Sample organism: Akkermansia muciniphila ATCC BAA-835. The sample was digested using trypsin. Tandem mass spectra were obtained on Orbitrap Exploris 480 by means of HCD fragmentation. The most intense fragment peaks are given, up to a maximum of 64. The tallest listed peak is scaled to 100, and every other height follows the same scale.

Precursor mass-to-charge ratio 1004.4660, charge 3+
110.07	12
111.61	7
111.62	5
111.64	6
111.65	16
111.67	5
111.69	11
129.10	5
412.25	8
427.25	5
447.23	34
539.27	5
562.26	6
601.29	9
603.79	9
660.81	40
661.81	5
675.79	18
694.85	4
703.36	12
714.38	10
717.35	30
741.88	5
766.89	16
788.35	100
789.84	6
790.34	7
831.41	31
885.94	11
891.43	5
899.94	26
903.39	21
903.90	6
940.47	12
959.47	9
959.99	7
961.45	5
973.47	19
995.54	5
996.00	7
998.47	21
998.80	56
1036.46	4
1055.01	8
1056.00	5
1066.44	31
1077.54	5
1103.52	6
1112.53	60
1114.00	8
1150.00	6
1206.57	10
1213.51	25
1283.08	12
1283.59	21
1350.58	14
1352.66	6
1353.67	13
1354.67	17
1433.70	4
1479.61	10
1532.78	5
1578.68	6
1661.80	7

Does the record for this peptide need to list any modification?
Modifications to report: none.

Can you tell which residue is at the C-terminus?
The residue is arginine (R).

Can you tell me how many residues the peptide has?
A total of 25 residues.

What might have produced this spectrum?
{"ESLRDLPEHENIVEHFYDPEDQGSR": "almost certain, 99%"}

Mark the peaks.
447.23 y4, 562.26 y5, 788.35 y7, 903.39 y8, 1066.44 y9, 1213.51 y10, 1350.58 y11, 675.79 y11 2+, 1479.61 y12, 1578.68 y13, 789.84 y13 2+, 1036.46 y17 2+, 961.45 y24 3+, 601.29 b5, 714.38 b6, 940.47 b8, 1077.54 b9, 539.27 b9 2+, 1206.57 b10, 603.79 b10 2+, 660.81 b11 2+, 1433.70 b12, 717.35 b12 2+, 1532.78 b13, 766.89 b13 2+, 1661.80 b14, 831.41 b14 2+, 899.94 b15 2+, 973.47 b16 2+, 1055.01 b17 2+, 1112.53 b18 2+, 1283.08 b21 2+, 891.43 b15-NH3 2+, 1103.52 b18-H2O 2+, 998.47 prec-H2O 3+, 998.80 prec-NH3 3+, 110.07 immonium H, 790.34 y13 2+ 13C, 1283.59 b21 2+ 13C